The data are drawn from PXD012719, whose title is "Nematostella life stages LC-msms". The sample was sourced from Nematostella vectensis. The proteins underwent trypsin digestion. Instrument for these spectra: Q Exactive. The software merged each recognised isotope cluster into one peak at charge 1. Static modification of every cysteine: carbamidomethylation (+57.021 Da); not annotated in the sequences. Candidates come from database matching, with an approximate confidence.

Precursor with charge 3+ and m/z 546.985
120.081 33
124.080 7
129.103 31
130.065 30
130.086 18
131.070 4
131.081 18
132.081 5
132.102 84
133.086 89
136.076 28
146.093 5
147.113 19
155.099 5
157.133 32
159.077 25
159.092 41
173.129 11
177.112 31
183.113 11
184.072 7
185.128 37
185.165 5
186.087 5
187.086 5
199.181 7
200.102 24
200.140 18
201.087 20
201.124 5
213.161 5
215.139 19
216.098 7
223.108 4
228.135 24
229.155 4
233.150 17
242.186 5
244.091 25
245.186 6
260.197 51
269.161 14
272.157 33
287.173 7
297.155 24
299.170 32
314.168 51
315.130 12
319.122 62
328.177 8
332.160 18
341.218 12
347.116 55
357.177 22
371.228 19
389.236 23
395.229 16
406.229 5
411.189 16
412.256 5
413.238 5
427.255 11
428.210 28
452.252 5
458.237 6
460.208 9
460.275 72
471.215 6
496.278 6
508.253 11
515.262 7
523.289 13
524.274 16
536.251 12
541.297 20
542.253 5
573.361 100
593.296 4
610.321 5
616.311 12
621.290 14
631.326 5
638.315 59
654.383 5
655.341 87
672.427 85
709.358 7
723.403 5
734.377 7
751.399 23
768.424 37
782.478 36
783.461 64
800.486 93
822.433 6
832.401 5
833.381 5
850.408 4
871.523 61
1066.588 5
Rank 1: LANELNIAQVLAELK
ID confidence: almost certain
Mods: none | Elemental formula: C73H127N19O23 | Protein's organism: Nematostella vectensis
Ions assigned:
* 129.103 = y1-18
* 130.086 = y1-17
* 147.113 = y1
* 157.133 = a2
* 185.128 = b2
* 185.165 = internal VL-28
* 186.087 = internal AN
* 200.102 = internal AQ
* 200.140 = internal LN-28
* 201.087 = internal AE
* 213.161 = internal VL
* 216.098 = internal NE-28
* 228.135 = internal LN
* 242.186 = y2-18
* 244.091 = internal NE
* 260.197 = y2
* 299.170 = b3
* 314.168 = internal LAE
* 315.130 = internal ANE
* 341.218 = internal LNI
* 357.177 = internal NEL
* 371.228 = y3-18
* 389.236 = y3
* 411.189 = b4-17
* 412.256 = internal LNIA
* 413.238 = internal VLAE
* 427.255 = y8-18^2+
* 428.210 = b4
* 460.275 = y4
* 523.289 = b5-18
* 524.274 = b5-17
* 541.297 = b5
* 573.361 = y5
* 638.315 = b6-17
* 655.341 = b6
* 672.427 = y6
* 751.399 = b7-17
* 768.424 = b7
* 782.478 = y7-18
* 783.461 = y7-17
* 800.486 = y7
* 822.433 = b8-17
* 871.523 = y8
* 1066.588 = b10